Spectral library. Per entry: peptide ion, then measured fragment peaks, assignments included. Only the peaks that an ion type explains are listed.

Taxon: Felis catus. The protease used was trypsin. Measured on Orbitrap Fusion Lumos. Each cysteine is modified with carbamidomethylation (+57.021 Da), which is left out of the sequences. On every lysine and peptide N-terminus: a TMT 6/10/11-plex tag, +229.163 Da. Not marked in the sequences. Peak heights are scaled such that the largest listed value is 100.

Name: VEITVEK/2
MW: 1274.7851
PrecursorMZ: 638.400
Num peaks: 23
229.118 3 VE internal
230.169 100 whole tag
301.243 31 a1
329.238 48 b1
376.275 52 y1
430.285 10 a2
458.280 66 b2
505.317 33 y2
543.370 9 a3
571.363 27 b3
604.385 24 y3
629.393 21 precursor-H2O^2+
644.417 4 a4
654.400 11 b4-H2O
672.411 40 b4
705.433 40 y4
753.470 10 b5-H2O
771.479 25 b5
818.516 37 y5
882.505 3 b6-H2O
900.521 27 b6
929.547 6 y6-H2O
947.560 58 y6
Certainty: 90%
Not ruled out: VELTVEK, 5%

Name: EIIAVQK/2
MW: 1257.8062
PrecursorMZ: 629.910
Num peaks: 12
230.169 93 whole tag
359.212 35 b1
376.275 100 y1
472.295 24 b2
504.334 19 y2
585.381 26 b3
603.400 24 y3
656.416 38 b4
674.438 22 y4
787.516 28 y5
883.544 12 b6
900.612 15 y6
Certainty: 90%
Not ruled out: ELLAVQK, 5%